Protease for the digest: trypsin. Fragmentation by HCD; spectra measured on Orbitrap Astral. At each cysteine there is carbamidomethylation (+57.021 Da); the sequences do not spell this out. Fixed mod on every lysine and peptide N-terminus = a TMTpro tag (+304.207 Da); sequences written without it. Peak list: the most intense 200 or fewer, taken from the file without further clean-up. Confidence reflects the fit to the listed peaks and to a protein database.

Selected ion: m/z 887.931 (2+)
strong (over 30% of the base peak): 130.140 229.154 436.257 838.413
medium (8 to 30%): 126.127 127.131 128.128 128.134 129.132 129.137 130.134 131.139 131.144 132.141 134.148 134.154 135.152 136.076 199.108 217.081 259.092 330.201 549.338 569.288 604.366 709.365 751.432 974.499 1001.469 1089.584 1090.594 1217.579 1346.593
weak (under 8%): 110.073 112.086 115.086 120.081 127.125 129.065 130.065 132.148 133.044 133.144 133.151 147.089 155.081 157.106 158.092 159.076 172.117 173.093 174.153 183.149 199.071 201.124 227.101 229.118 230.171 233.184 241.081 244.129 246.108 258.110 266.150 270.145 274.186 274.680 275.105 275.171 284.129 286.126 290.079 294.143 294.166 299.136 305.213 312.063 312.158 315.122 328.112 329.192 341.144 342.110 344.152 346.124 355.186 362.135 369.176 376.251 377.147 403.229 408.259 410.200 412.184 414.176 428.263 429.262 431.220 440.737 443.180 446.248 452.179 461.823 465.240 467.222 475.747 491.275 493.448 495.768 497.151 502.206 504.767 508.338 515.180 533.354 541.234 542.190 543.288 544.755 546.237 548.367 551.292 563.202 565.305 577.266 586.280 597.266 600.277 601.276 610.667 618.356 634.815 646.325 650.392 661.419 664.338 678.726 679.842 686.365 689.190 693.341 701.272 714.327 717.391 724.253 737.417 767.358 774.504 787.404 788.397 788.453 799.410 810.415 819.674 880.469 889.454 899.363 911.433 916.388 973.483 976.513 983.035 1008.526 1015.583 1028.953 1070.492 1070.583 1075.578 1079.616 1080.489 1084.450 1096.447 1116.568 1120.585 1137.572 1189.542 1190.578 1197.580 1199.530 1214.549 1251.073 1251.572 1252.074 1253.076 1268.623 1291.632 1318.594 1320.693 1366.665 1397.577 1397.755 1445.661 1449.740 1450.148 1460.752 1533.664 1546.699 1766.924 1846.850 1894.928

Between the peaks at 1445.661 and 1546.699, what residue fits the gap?
The residue matching the gap of 101.038 is threonine (T), residue mass 101.048.

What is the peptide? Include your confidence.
{"MICEYSEEVTPI": 0.99}

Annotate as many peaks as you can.
229.154: y2
838.413: b4
130.140: reporter
436.257: b1
549.338: b2
709.365: b3
136.076: imm(Y)
128.134: reporter
130.134: reporter
129.132: reporter
131.144: reporter
128.128: reporter
134.148: reporter
259.092: internal EE
1346.593: b8
127.131: reporter
131.139: reporter
129.137: reporter
135.152: reporter
330.201: y3
217.081: internal SE
132.141: reporter
1001.469: b5
134.154: reporter
126.127: reporter
199.108: internal TP
328.112: internal SEE-H2O
132.148: reporter
133.151: reporter
305.213: tag ion
408.259: a1
973.483: a5
1546.699: b10
133.144: reporter
199.071: internal SE-H2O
241.081: internal EE-H2O
810.415: a4
1199.530: b7-H2O
1070.492: b6-H2O
1318.594: a8
290.079: internal CE
346.124: internal SEE
127.125: reporter
1445.661: b9
201.124: internal VT
229.118: internal EV

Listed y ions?
y2 and y3.

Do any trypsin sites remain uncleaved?
None present.